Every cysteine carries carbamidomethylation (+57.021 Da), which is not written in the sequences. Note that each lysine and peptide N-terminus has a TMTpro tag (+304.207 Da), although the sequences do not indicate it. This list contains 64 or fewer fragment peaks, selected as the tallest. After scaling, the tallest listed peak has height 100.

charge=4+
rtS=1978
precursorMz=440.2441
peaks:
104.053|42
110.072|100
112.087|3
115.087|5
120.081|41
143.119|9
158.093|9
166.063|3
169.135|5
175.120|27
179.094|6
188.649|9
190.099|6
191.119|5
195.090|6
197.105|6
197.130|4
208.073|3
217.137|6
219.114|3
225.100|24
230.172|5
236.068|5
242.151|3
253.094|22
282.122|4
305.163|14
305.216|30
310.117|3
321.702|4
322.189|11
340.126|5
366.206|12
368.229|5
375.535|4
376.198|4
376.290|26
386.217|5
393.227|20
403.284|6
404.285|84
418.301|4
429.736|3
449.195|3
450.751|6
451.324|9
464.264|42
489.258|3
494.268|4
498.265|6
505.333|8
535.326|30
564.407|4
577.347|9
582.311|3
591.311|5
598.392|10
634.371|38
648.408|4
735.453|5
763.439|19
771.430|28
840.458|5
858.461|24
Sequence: VMLDHSHGLAAFR (0.99)
PTMs: only the fixed ones; Mass error: +6.0 ppm; Backbone bonds with an ion: 12 of 12; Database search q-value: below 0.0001; Source protein: Gamma-glutamylaminecyclotransferase (Ggact, Q923B0); Location: 19-31; Order not fixed by the main ion series: none
Annotation: [(104.053, "immonium M"), (110.072, "immonium H"), (112.087, "immonium R-NH3"), (120.081, "immonium F"), (158.093, "y1-NH3"), (175.120, "y1"), (191.119, "AF-CO internal"), (195.090, "HG internal"), (197.105, "HS-CO internal"), (219.114, "AF internal"), (225.100, "HS internal"), (242.151, "GLA internal"), (253.094, "DH internal"), (282.122, "SHG internal"), (305.163, "y2-NH3"), (305.216, "whole tag"), (322.189, "y2"), (340.126, "DHS internal"), (375.535, "b7^3+"), (376.198, "y3-NH3"), (376.290, "a1"), (386.217, "y7^2+"), (393.227, "y3"), (404.285, "b1"), (429.736, "y8^2+"), (450.751, "b5^2+"), (464.264, "y4"), (489.258, "y9-H2O^2+"), (494.268, "b6^2+"), (498.265, "y9^2+"), (535.326, "b2"), (577.347, "y5"), (591.311, "b8^2+"), (634.371, "y6"), (648.408, "b3"), (763.439, "b4"), (771.430, "y7"), (840.458, "y8-H2O"), (858.461, "y8")]

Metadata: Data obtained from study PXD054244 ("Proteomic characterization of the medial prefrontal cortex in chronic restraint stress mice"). Taxon: Mus musculus. Recorded for this sample: material: medial prefrontal cortex. Cleaved with trypsin. Run on Orbitrap Fusion Lumos.